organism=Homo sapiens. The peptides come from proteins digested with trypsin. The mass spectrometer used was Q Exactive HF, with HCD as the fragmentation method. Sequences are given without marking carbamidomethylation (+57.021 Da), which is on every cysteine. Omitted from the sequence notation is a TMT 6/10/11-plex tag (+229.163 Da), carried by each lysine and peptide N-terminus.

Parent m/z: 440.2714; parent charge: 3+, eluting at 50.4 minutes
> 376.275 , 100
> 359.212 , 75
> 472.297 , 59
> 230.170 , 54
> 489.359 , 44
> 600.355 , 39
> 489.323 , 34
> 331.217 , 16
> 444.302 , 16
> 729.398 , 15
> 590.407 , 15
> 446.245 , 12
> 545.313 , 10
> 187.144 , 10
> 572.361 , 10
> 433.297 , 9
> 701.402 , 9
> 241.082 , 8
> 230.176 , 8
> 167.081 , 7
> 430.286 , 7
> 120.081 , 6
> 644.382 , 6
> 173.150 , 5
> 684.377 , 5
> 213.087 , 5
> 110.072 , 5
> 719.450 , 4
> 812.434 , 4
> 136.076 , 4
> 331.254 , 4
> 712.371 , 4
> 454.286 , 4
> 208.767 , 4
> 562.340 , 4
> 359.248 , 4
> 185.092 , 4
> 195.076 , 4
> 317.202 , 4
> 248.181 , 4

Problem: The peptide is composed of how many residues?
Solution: It has 7 residues.

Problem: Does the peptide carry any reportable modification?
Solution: Negative.

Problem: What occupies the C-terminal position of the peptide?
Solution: Lysine (K)

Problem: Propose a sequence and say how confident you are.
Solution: ELQETLK
Confidence: firm

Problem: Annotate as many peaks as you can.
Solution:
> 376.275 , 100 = y1
> 359.212 , 75 = b1
> 472.297 , 59 = b2
> 230.170 , 54 = whole tag
> 489.359 , 44 = y2
> 600.355 , 39 = b3
> 489.323 , 34 = ?
> 331.217 , 16 = a1
> 444.302 , 16 = a2
> 729.398 , 15 = b4
> 590.407 , 15 = y3
> 446.245 , 12 = ?
> 545.313 , 10 = ?
> 187.144 , 10 = ?
> 572.361 , 10 = a3
> 433.297 , 9 = ?
> 701.402 , 9 = a4
> 241.082 , 8 = ?
> 230.176 , 8 = ?
> 167.081 , 7 = ?
> 430.286 , 7 = ?
> 120.081 , 6 = ?
> 644.382 , 6 = ?
> 173.150 , 5 = ?
> 684.377 , 5 = ?
> 213.087 , 5 = ?
> 110.072 , 5 = ?
> 719.450 , 4 = y4
> 812.434 , 4 = b5-H2O
> 136.076 , 4 = ?
> 331.254 , 4 = ?
> 712.371 , 4 = b4-NH3
> 454.286 , 4 = b2-H2O
> 208.767 , 4 = ?
> 562.340 , 4 = ?
> 359.248 , 4 = y1-NH3
> 185.092 , 4 = ?
> 195.076 , 4 = ?
> 317.202 , 4 = ?
> 248.181 , 4 = ?

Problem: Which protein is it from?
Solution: FAST kinase domain-containing protein 4 (TBRG4, Q969Z0), residues 495 to 501.

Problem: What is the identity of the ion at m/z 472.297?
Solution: The identity of the m/z 472.297 peak is b2: the first 2 residues (EL), charge 1+.